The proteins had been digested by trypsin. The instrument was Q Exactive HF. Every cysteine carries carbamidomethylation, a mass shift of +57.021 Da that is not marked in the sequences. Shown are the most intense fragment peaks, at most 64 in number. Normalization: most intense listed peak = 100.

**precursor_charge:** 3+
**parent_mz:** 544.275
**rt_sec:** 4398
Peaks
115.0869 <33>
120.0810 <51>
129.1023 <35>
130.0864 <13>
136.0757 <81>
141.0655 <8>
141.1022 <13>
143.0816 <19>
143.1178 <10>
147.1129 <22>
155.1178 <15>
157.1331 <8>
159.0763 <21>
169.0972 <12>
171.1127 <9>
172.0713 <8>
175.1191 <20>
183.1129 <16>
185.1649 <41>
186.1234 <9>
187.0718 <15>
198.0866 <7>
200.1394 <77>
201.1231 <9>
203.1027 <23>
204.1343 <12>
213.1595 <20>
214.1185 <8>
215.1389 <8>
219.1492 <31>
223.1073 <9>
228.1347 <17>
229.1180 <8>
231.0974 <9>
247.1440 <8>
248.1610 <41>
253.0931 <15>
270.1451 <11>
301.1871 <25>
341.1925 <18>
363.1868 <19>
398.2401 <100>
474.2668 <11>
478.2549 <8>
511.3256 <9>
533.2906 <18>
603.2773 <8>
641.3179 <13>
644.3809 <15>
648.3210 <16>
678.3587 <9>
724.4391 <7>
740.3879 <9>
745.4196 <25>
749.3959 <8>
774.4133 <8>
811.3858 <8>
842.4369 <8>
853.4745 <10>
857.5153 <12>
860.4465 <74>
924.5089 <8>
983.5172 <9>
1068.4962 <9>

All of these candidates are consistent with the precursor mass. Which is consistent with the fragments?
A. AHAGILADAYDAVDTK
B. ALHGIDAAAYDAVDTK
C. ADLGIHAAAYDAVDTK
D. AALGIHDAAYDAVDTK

D: AALGIHDAAYDAVDTK.

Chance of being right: 99%
Peak labels: 115.0869 [a2], 129.1023 [y1-H2O], 130.0864 [y1-NH3], 136.0757 [immonium Y], 143.0816 [b2], 147.1129 [y1], 248.1610 [y2], 363.1868 [y3], 533.2906 [y5], 603.2773 [y11(2+)], 648.3210 [y6], 678.3587 [b7], 749.3959 [b8], 811.3858 [y7], 1068.4962 [y10]
Probable second peptide in the scan: VLDASYGTGTANTALVYHHGK, charge 4, m/z 544.53; its peaks: 204.1343 [y2], 213.1595 [b2], 341.1925 [y3], 478.2549 [y4], 641.3179 [y5], 740.3879 [y6], 853.4745 [y7], 924.5089 [y8]